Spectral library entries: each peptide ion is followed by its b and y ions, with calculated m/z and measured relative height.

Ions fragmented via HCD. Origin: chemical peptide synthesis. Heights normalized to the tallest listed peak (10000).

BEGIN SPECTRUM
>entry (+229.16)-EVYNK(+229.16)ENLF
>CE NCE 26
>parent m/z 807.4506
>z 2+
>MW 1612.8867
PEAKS
{359.2128, 1600} [b(1)] / {458.2812, 1300} [b(2)] / {546.8263, 900} [b(5)^2] / {611.3476, 2200} [b(6)^2] / {621.3445, 700} [b(3)]
{668.3691, 5000} [b(7)^2] / {724.9111, 10000} [b(8)^2] / {735.3875, 700} [b(4)] / {879.5137, 700} [y(5)] / {993.5566, 1200} [y(6)]
{1156.6200, 2400} [y(7)] / {1255.6884, 1700} [y(8)]
END SPECTRUM

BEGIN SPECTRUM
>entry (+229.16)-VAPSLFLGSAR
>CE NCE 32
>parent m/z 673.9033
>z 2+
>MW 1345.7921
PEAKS
{175.1190, 2800} [y(1)] / {246.1561, 300} [y(2)] / {329.2386, 8198} [b(1)] / {333.1881, 200} [y(3)] / {390.2096, 600} [y(4)]
{400.2757, 7500} [b(2)] / {474.2691, 200} [y(9)^2] / {497.3285, 100} [b(3)] / {503.2936, 400} [y(5)] / {509.7876, 200} [y(10)^2]
{584.3605, 700} [b(4)] / {650.3621, 700} [y(6)] / {697.4446, 3101} [b(5)] / {763.4461, 200} [y(7)] / {844.5130, 3301} [b(6)]
{850.4781, 600} [y(8)] / {947.5309, 10000} [y(9)] / {957.5970, 1700} [b(7)] / {1014.6185, 1000} [b(8)] / {1018.5680, 9800} [y(10)]
{1101.6505, 800} [b(9)] / {1172.6876, 1100} [b(10)]
END SPECTRUM

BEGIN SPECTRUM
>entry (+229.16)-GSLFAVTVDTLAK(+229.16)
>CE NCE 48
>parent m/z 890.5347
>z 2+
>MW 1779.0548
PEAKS
{287.1917, 2900} [b(1)] / {374.2237, 10000} [b(2)] / {376.2757, 3799} [y(1)] / {447.3128, 2700} [y(2)] / {487.3078, 8198} [b(3)]
{560.3969, 800} [y(3)] / {634.3762, 7998} [b(4)] / {661.4446, 1400} [y(4)] / {705.4133, 6001} [b(5)] / {776.4716, 1200} [y(5)]
{804.4817, 1899} [b(6)] / {875.5400, 200} [y(6)] / {905.5294, 700} [b(7)] / {976.5876, 300} [y(7)] / {1004.5978, 100} [b(8)]
{1119.6248, 500} [b(9)]
END SPECTRUM